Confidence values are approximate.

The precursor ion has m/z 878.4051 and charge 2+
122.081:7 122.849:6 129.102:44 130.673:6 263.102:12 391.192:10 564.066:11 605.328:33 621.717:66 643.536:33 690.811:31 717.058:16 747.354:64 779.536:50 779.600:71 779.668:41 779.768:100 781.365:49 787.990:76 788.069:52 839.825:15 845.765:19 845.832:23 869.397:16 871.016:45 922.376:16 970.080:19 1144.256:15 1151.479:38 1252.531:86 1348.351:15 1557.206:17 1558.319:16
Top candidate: FDLKTTQAESEDSER
P(correct): 90%
Competing matches: -
Precursor mass error: -0.1 ppm | Bonds covered: 6 of 14 | Source protein: 26S protease regulatory subunit S10B (SS50377_17713, V6LE00) | Protein positions: 33-47 | Species: Spironucleus salmonicida | Observed mass: 1754.796 Da
Fragment annotation:
ion	m/z
y11	1252.531
y13(2+)	747.354
y10	1151.479
b5	605.328
y12(2+)	690.811
y8	922.376
prec-18(2+)	869.397
b2	263.102
y3	391.192

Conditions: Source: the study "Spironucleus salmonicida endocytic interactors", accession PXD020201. Organism: Spironucleus salmonicida. Sample details: extract: native anti-HA co-immunoprecipitation eluate. Digestion of the proteins employed trypsin. MS used: Orbitrap Fusion Lumos.